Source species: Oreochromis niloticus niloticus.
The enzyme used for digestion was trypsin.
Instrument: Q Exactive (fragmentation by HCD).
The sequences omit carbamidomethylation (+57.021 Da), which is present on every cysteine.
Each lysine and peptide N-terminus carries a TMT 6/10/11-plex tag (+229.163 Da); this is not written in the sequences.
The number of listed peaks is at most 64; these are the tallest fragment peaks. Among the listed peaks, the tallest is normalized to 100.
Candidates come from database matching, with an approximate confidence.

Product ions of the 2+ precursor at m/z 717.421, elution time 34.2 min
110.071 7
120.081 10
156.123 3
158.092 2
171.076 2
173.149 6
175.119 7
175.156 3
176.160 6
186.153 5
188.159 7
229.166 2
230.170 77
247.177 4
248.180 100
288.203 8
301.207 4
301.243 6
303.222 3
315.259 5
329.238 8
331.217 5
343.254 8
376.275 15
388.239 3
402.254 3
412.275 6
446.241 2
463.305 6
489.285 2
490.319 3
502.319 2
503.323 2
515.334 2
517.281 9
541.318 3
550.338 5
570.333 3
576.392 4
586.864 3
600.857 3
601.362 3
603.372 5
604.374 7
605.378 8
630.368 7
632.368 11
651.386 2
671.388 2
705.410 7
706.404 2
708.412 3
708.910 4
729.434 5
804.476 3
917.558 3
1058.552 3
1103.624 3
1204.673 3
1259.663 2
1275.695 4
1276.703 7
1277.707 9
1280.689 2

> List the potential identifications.
TGELVSQNK (near certain)

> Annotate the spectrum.
230.170 tag ion, 376.275 y1, 517.281 b3, 705.410 y4, 630.368 b4, 729.434 b5, 331.217 b1, 708.910 precursor-NH3++, 804.476 y5, 1103.624 y8, 708.412 precursor-H2O++, 303.222 a1, 388.239 b2, 490.319 y2, 917.558 y6, 489.285 a3

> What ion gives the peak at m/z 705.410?
It is y4 at m/z 705.410: the last 4 residues (SQNK), charge 1+.

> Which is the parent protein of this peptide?
Nuclear protein localization protein 4 homolog (NPLOC4, I3KNQ4), residues 53 to 61.

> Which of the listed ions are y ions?
y1, y2, y4, y5, y6 and y8.

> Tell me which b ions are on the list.
b1, b2, b3, b4 and b5.